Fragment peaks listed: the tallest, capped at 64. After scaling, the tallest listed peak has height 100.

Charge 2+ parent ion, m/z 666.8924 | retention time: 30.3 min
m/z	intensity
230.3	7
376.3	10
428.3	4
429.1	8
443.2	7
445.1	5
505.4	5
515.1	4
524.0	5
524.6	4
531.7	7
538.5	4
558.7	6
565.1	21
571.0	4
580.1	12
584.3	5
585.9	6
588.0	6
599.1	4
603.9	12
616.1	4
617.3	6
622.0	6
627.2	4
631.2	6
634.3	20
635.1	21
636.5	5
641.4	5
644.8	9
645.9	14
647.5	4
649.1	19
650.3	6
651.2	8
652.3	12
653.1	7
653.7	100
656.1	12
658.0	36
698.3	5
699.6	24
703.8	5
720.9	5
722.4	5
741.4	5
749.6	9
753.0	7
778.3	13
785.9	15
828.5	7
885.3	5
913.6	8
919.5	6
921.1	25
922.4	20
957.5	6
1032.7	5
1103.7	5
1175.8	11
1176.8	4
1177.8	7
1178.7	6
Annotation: y1 (376.3), y2 (505.4), y3 (634.3), prec-H2O^2+ (658.0), b4 (699.6), y4 (749.6), b5 (828.5), y5 (919.5), b6 (957.5), y6 (1032.7)
Leading candidate: (tmt)-ALK(ac)DEEK(tmt), probability 99%
Mods: a TMT 6/10/11-plex tag on the N-terminus, acetylation on K3 and a TMT 6/10/11-plex tag on K7
Precursor error: +0.0 ppm
Backbone bonds with an ion: 6 of 6
Precursor neutral mass: 1331.770 Da
Stretches of unproven order: none

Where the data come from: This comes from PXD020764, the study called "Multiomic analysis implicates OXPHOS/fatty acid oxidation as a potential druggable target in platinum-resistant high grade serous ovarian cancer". The sample was obtained from Homo sapiens. The digest was prepared with trypsin. Instrument used: Orbitrap Fusion. Fragmentation used: CID. Fragment masses are of low resolution, good to about 0.5 m/z.